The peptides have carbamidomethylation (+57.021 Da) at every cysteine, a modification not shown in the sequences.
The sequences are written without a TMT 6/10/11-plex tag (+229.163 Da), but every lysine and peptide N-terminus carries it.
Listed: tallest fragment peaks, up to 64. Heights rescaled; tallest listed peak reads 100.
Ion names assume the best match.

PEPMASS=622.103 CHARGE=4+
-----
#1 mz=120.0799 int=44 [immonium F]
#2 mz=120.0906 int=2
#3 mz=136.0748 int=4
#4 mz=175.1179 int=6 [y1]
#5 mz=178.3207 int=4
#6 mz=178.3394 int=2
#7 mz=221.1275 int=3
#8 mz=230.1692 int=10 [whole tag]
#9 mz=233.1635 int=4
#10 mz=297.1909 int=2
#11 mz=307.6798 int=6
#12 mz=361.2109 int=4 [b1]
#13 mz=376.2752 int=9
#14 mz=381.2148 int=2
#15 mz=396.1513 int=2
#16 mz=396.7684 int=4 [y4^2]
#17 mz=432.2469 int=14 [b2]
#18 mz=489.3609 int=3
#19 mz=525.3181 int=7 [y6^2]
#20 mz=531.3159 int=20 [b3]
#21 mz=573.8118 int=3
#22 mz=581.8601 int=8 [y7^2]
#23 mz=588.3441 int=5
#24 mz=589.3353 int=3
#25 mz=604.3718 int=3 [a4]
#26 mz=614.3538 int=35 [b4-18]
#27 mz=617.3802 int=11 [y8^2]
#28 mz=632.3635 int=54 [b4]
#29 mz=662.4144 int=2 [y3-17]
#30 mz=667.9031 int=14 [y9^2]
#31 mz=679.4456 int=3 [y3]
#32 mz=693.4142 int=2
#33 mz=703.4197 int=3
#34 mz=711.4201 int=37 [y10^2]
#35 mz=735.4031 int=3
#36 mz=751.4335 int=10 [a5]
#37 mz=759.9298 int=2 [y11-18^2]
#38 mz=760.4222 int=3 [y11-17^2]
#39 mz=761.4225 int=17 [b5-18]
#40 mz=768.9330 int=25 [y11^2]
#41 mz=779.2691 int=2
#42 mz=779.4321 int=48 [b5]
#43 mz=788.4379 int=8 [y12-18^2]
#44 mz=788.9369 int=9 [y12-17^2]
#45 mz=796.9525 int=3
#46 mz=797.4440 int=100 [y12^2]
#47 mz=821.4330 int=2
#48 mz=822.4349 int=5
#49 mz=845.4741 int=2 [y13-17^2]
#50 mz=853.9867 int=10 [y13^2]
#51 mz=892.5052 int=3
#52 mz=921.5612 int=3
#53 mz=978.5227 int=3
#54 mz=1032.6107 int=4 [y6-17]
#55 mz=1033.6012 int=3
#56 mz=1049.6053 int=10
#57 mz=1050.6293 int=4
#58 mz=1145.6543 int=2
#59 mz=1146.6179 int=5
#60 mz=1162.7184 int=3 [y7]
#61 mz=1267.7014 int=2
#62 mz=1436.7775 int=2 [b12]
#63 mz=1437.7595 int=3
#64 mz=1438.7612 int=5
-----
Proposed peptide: MAVTFIGN[Deamidated]STAIQELFKR
Confidence in the match: high
Also possible: none in contention
Mods: deamidation on N8 | Theoretical neutral mass: 2484.3816 Da | Backbone bonds with an ion: 15 of 17 | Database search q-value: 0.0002 | Protein: Tubulin beta chain (TUBB, P07437) | Species: Homo sapiens | Measured neutral mass: 2484.383 Da | Stretches of unproven order: Q13-E14, F16-K17

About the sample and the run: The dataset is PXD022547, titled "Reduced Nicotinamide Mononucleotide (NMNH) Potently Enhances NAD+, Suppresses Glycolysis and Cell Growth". Species: Homo sapiens. Experimental condition: material: cultured cells. Enzymatic digestion was performed using trypsin. Spectra from Orbitrap Fusion Lumos, fragmentation method HCD.